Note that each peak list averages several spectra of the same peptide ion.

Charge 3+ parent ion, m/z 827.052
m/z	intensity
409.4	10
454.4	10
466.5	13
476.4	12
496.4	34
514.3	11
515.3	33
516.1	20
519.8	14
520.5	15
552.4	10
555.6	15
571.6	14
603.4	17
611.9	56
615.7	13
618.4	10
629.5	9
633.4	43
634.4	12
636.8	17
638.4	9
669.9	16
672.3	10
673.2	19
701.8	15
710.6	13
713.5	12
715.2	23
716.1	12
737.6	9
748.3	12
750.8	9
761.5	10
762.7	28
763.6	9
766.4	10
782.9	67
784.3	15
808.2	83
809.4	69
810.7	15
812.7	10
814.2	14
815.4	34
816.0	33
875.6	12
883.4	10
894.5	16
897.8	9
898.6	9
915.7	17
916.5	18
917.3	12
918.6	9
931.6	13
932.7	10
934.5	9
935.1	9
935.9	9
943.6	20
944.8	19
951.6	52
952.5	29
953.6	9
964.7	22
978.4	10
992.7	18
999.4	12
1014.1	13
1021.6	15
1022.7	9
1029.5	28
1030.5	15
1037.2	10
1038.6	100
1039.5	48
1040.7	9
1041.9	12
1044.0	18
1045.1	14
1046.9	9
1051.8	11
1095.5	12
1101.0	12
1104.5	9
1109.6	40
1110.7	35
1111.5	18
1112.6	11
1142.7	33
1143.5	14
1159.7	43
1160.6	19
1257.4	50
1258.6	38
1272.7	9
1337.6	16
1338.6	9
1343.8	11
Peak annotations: {"409.4": "y3+", "496.4": "y4+", "633.4": "y5+", "894.5": "y7+", "951.6": "y8+", "1038.6": "y9+", "555.6": "y10++", "611.9": "y11++", "782.9": "y14++", "883.4": "y16++", "964.7": "y17++", "552.4": "b4+", "916.5": "b7+", "1029.5": "b8+", "515.3": "b8++", "1142.7": "b9+", "629.5": "b10++", "992.7": "b17++", "931.6": "b8-H3PO4+", "466.5": "b8-H3PO4++", "1159.7": "b10-H3PO4+", "943.6": "b17-H3PO4++", "1109.6": "y10+ or b19++", "634.4": "y5+ isotope", "917.3": "b7+ isotope", "952.5": "y8+ isotope", "1030.5": "b8+ isotope", "1039.5": "y9+ isotope", "1143.5": "b9+ isotope", "1160.6": "b10-H3PO4+ isotope"}
ID: (ac)-VS(ph)RSYSNLLDLASGNFHSFSR
Confidence: about even
Could also be: (ac)-VSRS(ph)YSNLLDLASGNFHSFSR (about even); (ac)-VSRSYS(ph)NLLDLASGNFHSFSR (less likely)
Same sequence; the site is what is uncertain.
From protein: Alpha,alpha-trehalose-phosphate synthase [UDP-forming] 5 (TPS5, O23617)
Taxon: Arabidopsis thaliana

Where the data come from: Sample origin: Arabidopsis thaliana. For these spectra the fragmentation method was CID. Fragment m/z values are accurate only to about 0.5.